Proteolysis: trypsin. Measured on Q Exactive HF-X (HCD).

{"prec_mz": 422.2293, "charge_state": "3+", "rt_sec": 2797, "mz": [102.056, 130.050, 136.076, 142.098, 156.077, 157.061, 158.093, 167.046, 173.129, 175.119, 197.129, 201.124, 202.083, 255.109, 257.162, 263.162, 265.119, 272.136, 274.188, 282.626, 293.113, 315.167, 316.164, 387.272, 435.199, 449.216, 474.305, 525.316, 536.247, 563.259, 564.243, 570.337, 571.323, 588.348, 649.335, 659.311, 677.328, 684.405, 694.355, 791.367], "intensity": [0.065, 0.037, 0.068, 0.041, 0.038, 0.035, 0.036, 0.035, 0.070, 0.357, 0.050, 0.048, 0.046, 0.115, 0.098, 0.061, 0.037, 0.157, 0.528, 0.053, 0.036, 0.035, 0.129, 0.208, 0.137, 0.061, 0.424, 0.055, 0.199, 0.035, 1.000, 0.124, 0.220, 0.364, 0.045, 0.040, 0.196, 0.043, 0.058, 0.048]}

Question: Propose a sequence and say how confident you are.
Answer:
  DRYEINSLVR (0.99)

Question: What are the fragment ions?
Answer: b_4 = 564.243, y_2 = 274.188, y_4 = 474.305, y_5 = 588.348, y_1 = 175.119, y_5-NH3 = 571.323, y_3 = 387.272, a_4 = 536.247, b_5 = 677.328, b_2 = 272.136, b_3 = 435.199, y_5-H2O = 570.337, b_2-NH3 = 255.109, y_2-NH3 = 257.162, internal SL-CO = 173.129, Imm-Y = 136.076, Imm-E = 102.056, internal RYE = 449.216, b_4++ = 282.626, internal SL = 201.124, b_6 = 791.367, internal NS = 202.083, a_5 = 649.335, y_6-NH3 = 684.405, b_5-H2O = 659.311, internal YE-CO = 265.119, y_1-NH3 = 158.093, internal YE = 293.113, internal INS = 315.167